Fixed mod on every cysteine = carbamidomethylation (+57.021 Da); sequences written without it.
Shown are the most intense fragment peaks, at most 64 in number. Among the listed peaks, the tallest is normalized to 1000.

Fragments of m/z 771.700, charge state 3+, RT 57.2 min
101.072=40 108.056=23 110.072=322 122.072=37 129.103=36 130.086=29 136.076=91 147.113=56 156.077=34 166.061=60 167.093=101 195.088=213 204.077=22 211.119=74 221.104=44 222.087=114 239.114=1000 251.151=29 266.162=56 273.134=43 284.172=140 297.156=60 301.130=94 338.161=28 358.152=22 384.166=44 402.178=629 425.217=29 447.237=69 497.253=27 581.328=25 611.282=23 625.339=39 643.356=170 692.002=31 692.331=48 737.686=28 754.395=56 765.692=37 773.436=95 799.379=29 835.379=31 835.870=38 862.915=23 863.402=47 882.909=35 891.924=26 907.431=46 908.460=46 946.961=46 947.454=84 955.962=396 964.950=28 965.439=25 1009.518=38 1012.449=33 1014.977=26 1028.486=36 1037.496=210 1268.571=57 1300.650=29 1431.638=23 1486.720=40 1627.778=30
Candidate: THYPAQQGEYQTHQPVYHK picked at isotope +1
Confidence in the match: strong
Competing matches: none in contention
Modifications: none
Calculated mass: 2311.0770 Da
Observed mass: 2312.078 Da (M+1 peak)
Matched peaks:
y1: 147.113
y2: 284.172
y3: 447.237
y5: 643.356
y8: 1009.518
y10: 1300.650
y12: 1486.720
y15++: 907.431
y16++: 955.962
y17++: 1037.496
y17+++: 692.002
y18+++: 737.686
b2: 239.114
b3: 402.178
b9: 1012.449
b14++: 835.379
b17++: 1014.977
y1-H2O: 129.103
y1-NH3: 130.086
y2-H2O: 266.162
y6-NH3: 754.395
y13-NH3++: 799.379
y14-H2O++: 862.915
y14-NH3++: 863.402
y16-H2O++: 946.961
y16-NH3++: 947.454
y17-H2O++: 1028.486
b2-H2O: 221.104
b3-H2O: 384.166
a2: 211.119
p-NH3+++: 765.692
HY-CO internal: 273.134
PAQ internal: 297.156
HY internal: 301.130
PAQQ internal: 425.217
PVYH internal: 497.253
PAQQGE internal: 611.282
Imm-Q: 101.072
Imm-H: 110.072
Imm-Y: 136.076
y17+++ M+1: 692.331

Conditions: Derived from Homo sapiens. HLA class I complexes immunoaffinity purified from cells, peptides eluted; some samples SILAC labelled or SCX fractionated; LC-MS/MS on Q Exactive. Sample details: material: cells; extract: HLA class I bound peptides (immunoprecipitation); fraction: SCX fraction 3. Fragmentation used: HCD.